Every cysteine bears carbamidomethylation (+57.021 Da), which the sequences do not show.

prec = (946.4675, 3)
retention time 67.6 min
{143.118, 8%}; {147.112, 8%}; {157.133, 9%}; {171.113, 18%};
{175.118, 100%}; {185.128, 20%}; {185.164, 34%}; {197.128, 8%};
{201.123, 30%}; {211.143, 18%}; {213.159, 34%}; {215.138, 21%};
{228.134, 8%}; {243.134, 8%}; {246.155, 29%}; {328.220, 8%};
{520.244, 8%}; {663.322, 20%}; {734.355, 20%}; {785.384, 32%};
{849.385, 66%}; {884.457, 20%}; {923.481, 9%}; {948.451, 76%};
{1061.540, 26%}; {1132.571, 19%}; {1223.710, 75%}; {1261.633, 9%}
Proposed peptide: IVCTLGPATDSPEHVQALVDAGM(ox)NVAR
Chance of being right: 90%
Competing matches: none in contention
Modified residues: oxidation on M23
Precursor error: -1.4 ppm
Bond coverage: 9 of 26
Precursor neutral mass: 2836.381 Da
Residues the ladder does not order: I1-V2, C3-Q16, G22-V25
Fragment ions: y1 at 175.118, y9 at 948.451, y8 at 849.385, b2 at 213.159, a2 at 185.164, y8-CH4SO at 785.384, y2 at 246.155, y10 at 1061.540, int. TL at 215.138, y6 at 663.322, y7 at 734.355, int. AL at 185.128, y9-CH4SO at 884.457, y11 at 1132.571, int. LG at 171.113, int. AL-CO at 157.133, int. VQ at 228.134, int. LG-CO at 143.118, int. TL-H2O at 197.128

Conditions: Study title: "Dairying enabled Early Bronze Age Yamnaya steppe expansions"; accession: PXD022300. Ancient dental calculus from individuals of the western Eurasian steppe, from the Eneolithic to the Late Bronze Age, was analysed by shotgun palaeoproteomics. The aim was to detect dietary milk proteins and their animal source, and to test whether dairying began at the start of the Early Bronze Age. Each run is one individual's calculus extract. The sample: organism: Homo sapiens; material: dental calculus (ancient). Peptides were produced with trypsin as the protease. MS instrument: Q Exactive HF.